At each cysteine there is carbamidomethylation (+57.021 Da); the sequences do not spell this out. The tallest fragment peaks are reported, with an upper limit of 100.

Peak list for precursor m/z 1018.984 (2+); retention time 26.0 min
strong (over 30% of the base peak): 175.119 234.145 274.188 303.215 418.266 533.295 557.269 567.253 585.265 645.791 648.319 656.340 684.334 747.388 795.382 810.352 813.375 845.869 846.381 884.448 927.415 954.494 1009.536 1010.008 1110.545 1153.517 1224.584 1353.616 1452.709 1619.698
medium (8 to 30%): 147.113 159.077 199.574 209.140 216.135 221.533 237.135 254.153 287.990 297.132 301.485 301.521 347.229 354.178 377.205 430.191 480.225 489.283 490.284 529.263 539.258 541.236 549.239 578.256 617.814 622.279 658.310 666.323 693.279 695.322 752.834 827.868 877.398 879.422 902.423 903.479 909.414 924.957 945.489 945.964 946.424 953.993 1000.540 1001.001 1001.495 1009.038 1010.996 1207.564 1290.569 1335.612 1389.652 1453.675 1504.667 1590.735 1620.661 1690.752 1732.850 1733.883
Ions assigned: 147.11 [y1 +K]; 234.15 [y2 +S]; 347.23 [y3 +L]; 418.27 [y4 +A]; 533.30 [y5 +D]; 648.32 [y6 +D]; 747.39 [y7 +V]; 884.45 [y8 +H]; 1110.55 [y10 +PE]; 1224.58 [y11 +N]; 1353.62 [y12 +E]; 1452.71 [y13 +V]; 795.38 [y14^2 +H]; 585.27 [b6]; 684.33 [b7 +V]; 813.38 [b8 +E]; 927.42 [b9 +N]; 1153.52 [b11 +PE]; 1290.57 [b12 +H]; 645.79 [b12^2]; 1389.65 [b13 +V]; 695.32 [b13^2]; 1504.67 [b14 +D]; 752.83 [b14^2]; 1619.70 [b15 +D]; 810.35 [b15^2]; 1690.75 [b16 +A]; 845.87 [b16^2]; 902.42 [b17^2 +L]; 216.14 [y2-18]; 1207.56 [y11-17]; 1335.61 [y12-18]; 430.19 [b5-18]; 567.25 [b6-18]; 666.32 [b7-18]; 909.41 [b9-18]; 557.27 [a6]; 656.34 [a7]; 159.08 [int. TG]; 209.14 [int. HV-28]; 237.14 [int. HV]; 578.26 [int. PEHVD]
Sequence: STTGTHVENPEHVDDALSK 99%
PTMs: none | Chemical formula: C84H133N25O34 | Calculated mass: 2035.9447 Da | Cleavages seen: 13 of 18 | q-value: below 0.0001 | Neutral mass: 2035.953 Da

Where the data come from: The biological source of the sample is Streptomyces peucetius subsp. caesius. The peptides result from digestion with trypsin. Mass spectrometer: Q Exactive HF. Fragmentation method: HCD.